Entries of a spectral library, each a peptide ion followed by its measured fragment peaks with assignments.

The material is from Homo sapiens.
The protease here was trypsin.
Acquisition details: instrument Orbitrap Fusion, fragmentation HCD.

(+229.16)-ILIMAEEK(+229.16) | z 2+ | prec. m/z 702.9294
Mz:110.071, ab:7
Mz:120.081, ab:9
Mz:136.075, ab:7
Mz:159.091, ab:6
Mz:173.149, ab:7
Mz:173.458, ab:40
Mz:175.119, ab:15
Mz:175.156, ab:5
Mz:230.170, ab:100, id:cleaved tag
Mz:248.180, ab:9
Mz:315.259, ab:30, id:a1
Mz:343.254, ab:58, id:b1
Mz:358.228, ab:5
Mz:376.275, ab:49, id:y1
Mz:428.344, ab:5, id:a2
Mz:444.266, ab:4
Mz:453.228, ab:4
Mz:456.338, ab:59, id:b2
Mz:469.267, ab:8
Mz:471.313, ab:5
Mz:473.326, ab:10
Mz:491.302, ab:7
Mz:505.258, ab:8
Mz:505.319, ab:24, id:y2
Mz:505.762, ab:10
Mz:559.757, ab:5
Mz:569.422, ab:50, id:b3
Mz:625.293, ab:9
Mz:634.363, ab:19, id:y3
Mz:635.376, ab:5
Mz:660.385, ab:8
Mz:673.327, ab:8
Mz:675.370, ab:5
Mz:685.405, ab:6
Mz:693.924, ab:6, id:parent-H2O 2+
Mz:694.340, ab:6
Mz:694.832, ab:11
Mz:700.464, ab:24, id:b4
Mz:705.398, ab:35, id:y4
Mz:734.404, ab:6
Mz:747.354, ab:9
Mz:771.502, ab:17, id:b5
Mz:784.479, ab:4
Mz:790.958, ab:5
Mz:836.439, ab:67, id:y5
Mz:860.439, ab:4
Mz:894.433, ab:5
Mz:899.412, ab:6
Mz:900.541, ab:18, id:b6
Mz:949.522, ab:44, id:y6
Mz:953.460, ab:5
Mz:963.473, ab:9
Mz:973.521, ab:6
Mz:974.464, ab:4
Mz:1029.587, ab:15, id:b7
Mz:1047.595, ab:5
Mz:1062.608, ab:61, id:y7
Mz:1078.502, ab:6
Mz:1095.519, ab:9
Mz:1175.688, ab:19
Mz:1246.732, ab:33
Mz:1247.731, ab:48
Mz:1248.609, ab:5
Mz:1249.602, ab:9
Probability correct: 0.99